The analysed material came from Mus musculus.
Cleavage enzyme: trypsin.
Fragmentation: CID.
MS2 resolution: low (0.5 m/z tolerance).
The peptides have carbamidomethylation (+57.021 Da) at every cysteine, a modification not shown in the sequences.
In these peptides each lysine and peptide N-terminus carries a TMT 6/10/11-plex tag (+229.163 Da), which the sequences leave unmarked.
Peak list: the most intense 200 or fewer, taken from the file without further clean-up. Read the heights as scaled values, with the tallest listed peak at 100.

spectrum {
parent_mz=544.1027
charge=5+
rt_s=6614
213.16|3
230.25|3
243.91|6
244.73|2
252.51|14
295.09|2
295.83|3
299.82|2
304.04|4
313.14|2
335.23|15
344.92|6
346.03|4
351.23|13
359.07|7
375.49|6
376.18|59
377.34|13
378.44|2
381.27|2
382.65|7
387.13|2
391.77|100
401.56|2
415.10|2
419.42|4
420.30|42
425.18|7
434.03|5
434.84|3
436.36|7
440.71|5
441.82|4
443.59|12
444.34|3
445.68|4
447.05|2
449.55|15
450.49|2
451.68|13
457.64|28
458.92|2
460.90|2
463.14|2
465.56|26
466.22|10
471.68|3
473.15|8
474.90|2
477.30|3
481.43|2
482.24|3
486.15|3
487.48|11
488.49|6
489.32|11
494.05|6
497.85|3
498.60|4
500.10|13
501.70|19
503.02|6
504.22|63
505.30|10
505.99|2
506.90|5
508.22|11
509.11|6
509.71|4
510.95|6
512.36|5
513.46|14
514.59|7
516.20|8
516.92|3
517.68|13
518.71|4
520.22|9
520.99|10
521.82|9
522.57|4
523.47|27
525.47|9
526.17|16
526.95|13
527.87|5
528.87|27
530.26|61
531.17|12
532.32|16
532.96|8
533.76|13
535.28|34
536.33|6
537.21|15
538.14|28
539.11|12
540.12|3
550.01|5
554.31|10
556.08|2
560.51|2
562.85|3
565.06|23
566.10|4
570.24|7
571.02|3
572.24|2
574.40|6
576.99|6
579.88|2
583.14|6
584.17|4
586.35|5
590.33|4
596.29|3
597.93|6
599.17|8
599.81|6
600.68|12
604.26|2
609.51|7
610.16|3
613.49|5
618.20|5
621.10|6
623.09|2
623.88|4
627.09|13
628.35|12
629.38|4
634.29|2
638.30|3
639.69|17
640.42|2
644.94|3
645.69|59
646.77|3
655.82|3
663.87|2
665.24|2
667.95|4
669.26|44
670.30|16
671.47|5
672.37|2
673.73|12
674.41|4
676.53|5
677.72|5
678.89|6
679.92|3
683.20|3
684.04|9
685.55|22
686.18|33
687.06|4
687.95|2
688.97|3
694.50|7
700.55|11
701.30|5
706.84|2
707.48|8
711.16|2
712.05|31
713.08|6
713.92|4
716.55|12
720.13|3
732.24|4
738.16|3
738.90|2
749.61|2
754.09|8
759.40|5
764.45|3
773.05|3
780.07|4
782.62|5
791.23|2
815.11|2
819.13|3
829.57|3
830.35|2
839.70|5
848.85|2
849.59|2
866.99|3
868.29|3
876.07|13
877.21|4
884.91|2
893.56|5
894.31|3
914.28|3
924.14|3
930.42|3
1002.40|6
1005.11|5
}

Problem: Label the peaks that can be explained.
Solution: 376.18 = y1 +K, 504.22 = y2 +Q, 530.26 = y7^2, 686.18 = y10^2 +PDV, 669.26 = b5, 391.77 = b6^2 +L, 420.30 = b7^2 +G, 673.73 = b11^2, 377.34 = y1+i, 505.30 = y2+i, 670.30 = b5+i

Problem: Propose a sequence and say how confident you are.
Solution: LLAAALGYSEQPDVEPDTLQK
Confidence: 99%
Not ruled out: n/a

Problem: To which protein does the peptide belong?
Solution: DIS3-like exonuclease 2 (Dis3l2, Q8CI75), residues 712 to 732.

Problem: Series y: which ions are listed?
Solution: y1, y2, y7 and y10.

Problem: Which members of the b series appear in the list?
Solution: b5, b6, b7 and b11.